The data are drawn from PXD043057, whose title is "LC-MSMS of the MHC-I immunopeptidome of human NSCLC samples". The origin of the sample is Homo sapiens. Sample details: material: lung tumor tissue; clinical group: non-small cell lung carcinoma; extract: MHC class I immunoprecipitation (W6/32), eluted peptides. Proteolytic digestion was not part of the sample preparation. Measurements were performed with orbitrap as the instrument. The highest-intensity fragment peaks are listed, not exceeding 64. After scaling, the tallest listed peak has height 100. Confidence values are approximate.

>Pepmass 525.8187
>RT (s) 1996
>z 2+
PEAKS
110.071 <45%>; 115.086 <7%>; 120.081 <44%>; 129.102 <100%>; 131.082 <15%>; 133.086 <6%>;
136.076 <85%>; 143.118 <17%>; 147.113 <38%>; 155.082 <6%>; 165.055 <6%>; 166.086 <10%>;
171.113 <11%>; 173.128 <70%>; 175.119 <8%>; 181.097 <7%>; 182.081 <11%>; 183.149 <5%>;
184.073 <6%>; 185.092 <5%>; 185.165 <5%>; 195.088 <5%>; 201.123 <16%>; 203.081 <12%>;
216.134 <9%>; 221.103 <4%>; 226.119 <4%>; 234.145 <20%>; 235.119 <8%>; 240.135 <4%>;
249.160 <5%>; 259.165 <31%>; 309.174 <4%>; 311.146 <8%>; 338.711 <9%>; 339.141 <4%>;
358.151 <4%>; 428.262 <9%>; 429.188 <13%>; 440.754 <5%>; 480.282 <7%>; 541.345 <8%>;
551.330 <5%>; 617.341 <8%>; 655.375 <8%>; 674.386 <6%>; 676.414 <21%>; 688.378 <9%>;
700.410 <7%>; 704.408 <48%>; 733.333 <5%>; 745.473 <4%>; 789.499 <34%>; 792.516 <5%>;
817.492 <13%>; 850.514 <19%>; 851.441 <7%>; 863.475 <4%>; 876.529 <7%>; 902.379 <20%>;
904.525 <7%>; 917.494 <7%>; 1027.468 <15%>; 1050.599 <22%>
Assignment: TVARLYISK 0.99
Formula: C48H83N13O13 | Explained intensity: 51%
Peak annotations: 147.11 = y1, 234.15 = y2, 850.51 = y7, 201.12 = b2, 428.26 = b4, 541.35 = b5, 704.41 = b6, 817.49 = b7, 904.53 = b8, 129.10 = y1-H2O, 216.13 = y2-H2O, 173.13 = a2, 676.41 = a6, 789.50 = a7, 876.53 = a8, 136.08 = immonium Y